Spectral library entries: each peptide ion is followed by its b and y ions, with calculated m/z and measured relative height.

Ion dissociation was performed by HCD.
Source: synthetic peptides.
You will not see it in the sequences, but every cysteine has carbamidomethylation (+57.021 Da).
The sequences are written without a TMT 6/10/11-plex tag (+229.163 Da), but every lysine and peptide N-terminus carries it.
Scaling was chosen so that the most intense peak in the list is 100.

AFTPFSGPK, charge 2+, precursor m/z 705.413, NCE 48
301.207	100	b1
376.276	17	y1
448.276	52	b2
473.328	28	y2
530.350	21	y3
549.323	24	b3
617.382	19	y4
764.450	5	y5
793.445	2	b5
861.503	9	y6
880.477	1	b6

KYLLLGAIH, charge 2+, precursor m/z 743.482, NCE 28
156.077	100	y1
269.161	21	y2
340.198	3	y3
397.219	9	y4
488.833	5	b4++
510.303	4	y5
545.375	7	b5++
573.886	18	b6++
587.428	3	b1
609.405	77	b7++
623.388	2	y6
665.947	74	b8++
750.491	3	b2
863.576	4	b3
899.535	1	y8
976.660	7	b4
1089.744	7	b5
1146.765	5	b6
1217.802	18	b7
1330.886	22	b8

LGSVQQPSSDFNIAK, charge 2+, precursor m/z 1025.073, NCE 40
343.254	51	b1
376.276	82	y1
400.276	34	b2
447.313	64	y2
487.308	100	b3
560.397	25	y3
586.376	59	b4
674.440	23	y4
714.435	98	b5
821.508	36	y5
842.493	66	b6
936.535	10	y6
939.546	3	b7
1023.567	10	y7
1026.578	4	b8
1110.599	7	y8
1113.610	3	b9
1207.652	47	y9
1228.637	17	b10
1335.711	3	y10
1375.706	2	b11
1463.769	3	y11
1489.748	7	b12
1706.891	3	y14

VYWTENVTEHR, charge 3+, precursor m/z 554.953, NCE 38
175.119	50	y1
312.178	59	y2
321.172	11	y5++
329.239	60	b1
441.220	26	y3
492.302	100	b2
542.268	85	y4
641.337	25	y5
678.381	52	b3
755.379	55	y6
779.429	30	b4
884.422	17	y7
908.472	27	b5
1022.514	18	b6

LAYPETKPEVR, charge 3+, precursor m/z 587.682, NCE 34
175.119	38	y1
274.187	80	y2
343.254	18	b1
414.291	23	b2
479.798	27	y6++
500.283	11	y4
577.355	29	b3
592.845	31	y8++
631.381	50	b7++
674.377	10	y9++
709.896	27	y10++
744.429	100	b9++
793.963	20	b10++
803.450	75	b5
1184.684	10	y8

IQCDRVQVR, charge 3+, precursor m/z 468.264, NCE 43
175.119	100	y1
251.161	1	y4++
274.187	17	y2
329.211	34	y5++
343.254	49	b1
386.725	3	y6++
402.246	32	y3
451.739	37	b5++
466.740	4	y7++
471.313	35	b2
501.314	33	y4
530.769	13	y8++
565.303	22	b7++
631.344	5	b3
657.415	2	y5
746.370	18	b4

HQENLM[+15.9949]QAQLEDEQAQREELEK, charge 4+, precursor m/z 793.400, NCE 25
309.705	2	y3++
367.229	5	b1
369.690	20	b4++
376.276	8	y1
426.232	30	b5++
495.288	3	b2
499.750	58	b6++
505.318	14	y2
516.798	7	y6++
563.779	69	b7++
580.827	7	y7++
599.298	80	b8++
615.985	2	y13+++
616.346	12	y8++
618.402	10	y3
624.330	6	b3
658.671	4	y14+++
663.327	66	b9++
680.375	12	y9++
682.350	3	y15+++
719.869	36	b10++
725.036	6	y16+++
738.373	14	b4
744.896	17	y10++
747.445	3	y4
765.704	3	b17+++
774.048	10	y17+++
784.390	17	b11++
802.410	43	y11++
808.719	2	b18+++
811.742	4	y18+++
841.904	6	b12++
851.457	21	b5
851.733	6	b19+++
866.931	100	y12++
876.488	2	y5
889.427	3	b20+++
906.425	5	b13++
923.473	94	y13++
932.442	2	b21+++
970.455	5	b14++
987.503	88	y14++
998.493	20	b6
1023.021	52	y15++
1070.002	5	b16++
1087.050	33	y16++
1126.551	6	b7
1160.568	11	y17++
1197.588	10	b8
1217.110	1	y18++
1277.095	3	b19++
1325.647	3	b9

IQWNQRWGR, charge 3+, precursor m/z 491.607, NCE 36
175.119	80	y1
232.140	24	y2
287.664	6	y4++
343.254	56	b1
351.693	3	y5++
418.220	55	y3
471.313	100	b2
501.754	11	y7++
528.301	20	b6++
565.784	31	y8++
621.341	11	b7++
649.851	27	b8++
657.392	41	b3
771.435	18	b4
816.422	4	y6
899.494	5	b5